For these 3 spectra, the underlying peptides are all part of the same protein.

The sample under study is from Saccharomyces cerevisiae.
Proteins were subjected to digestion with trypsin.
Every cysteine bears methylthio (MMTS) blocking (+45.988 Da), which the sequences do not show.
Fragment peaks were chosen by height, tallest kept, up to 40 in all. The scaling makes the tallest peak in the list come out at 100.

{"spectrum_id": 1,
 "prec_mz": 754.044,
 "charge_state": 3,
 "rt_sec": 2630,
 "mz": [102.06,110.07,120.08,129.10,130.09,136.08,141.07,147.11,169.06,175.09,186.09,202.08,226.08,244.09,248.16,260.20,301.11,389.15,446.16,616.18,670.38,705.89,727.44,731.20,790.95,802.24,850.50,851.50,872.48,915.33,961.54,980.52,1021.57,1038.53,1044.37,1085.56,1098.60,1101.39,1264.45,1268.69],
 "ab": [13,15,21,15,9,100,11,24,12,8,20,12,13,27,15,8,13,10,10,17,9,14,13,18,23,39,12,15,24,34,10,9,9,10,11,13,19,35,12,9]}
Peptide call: ANDSEYGLAAGIHTSNINTALK
Certainty: 99%
Annotated peaks: 102.06 E immonium | 110.07 H immonium | 129.10 y1-H2O | 130.09 y1-NH3 | 136.08 Y immonium | 147.11 y1 | 169.06 b2-NH3 | 186.09 b2 | 202.08 internal SN | 260.20 y2 | 301.11 b3 | 670.38 y13++ | 705.89 y14++ | 790.95 y16++ | 872.48 y17++ | 961.54 y9 | 980.52 y19++ | 1098.60 y10 | 1268.69 y12

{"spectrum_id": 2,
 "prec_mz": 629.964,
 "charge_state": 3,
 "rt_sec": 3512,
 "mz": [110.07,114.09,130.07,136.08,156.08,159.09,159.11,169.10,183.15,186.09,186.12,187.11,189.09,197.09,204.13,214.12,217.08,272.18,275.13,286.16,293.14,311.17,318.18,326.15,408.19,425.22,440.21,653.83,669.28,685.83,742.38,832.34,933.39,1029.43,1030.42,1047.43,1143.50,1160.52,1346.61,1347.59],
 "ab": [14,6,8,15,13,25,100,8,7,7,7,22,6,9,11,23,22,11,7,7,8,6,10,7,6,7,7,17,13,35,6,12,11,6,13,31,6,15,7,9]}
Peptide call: VNAGTVWINTYNDFHH
Certainty: 99%
Annotated peaks: 110.07 H immonium | 136.08 Y immonium | 156.08 y1 | 159.09 W immonium | 186.09 internal NA | 186.12 a2 | 197.09 b2-NH3 | 214.12 b2 | 275.13 y2-H2O | 286.16 internal VW | 293.14 y2 | 425.22 b5-H2O | 440.21 y3 | 669.28 y5 | 832.34 y6 | 933.39 y7 | 1029.43 y8-H2O | 1047.43 y8 | 1143.50 y9-NH3 | 1160.52 y9

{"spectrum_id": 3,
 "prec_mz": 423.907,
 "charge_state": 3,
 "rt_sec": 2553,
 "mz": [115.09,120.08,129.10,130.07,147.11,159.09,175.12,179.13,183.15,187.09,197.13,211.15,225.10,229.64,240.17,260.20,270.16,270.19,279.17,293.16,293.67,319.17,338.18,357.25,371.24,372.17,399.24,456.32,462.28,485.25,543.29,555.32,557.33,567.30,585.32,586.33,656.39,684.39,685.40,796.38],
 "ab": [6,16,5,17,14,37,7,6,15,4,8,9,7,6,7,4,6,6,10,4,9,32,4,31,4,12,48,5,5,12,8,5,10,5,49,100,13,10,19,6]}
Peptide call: FSHLPMTVPIK
Certainty: 99%
Annotated peaks: 120.08 F immonium | 129.10 y1-H2O | 147.11 y1 | 179.13 y3++ | 260.20 y2 | 357.25 y3 | 372.17 b3 | 456.32 y4 | 485.25 b4 | 796.38 b7-H2O

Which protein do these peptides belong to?
Potassium-activated aldehyde dehydrogenase, mitochondrial (ALD4, P46367).

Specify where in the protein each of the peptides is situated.
FSHLPMTVPIK (24-34), ANDSEYGLAAGIHTSNINTALK (442-463), VNAGTVWINTYNDFHH (468-483).

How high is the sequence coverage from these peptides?
Coverage by residue: 49 of 519 (9%).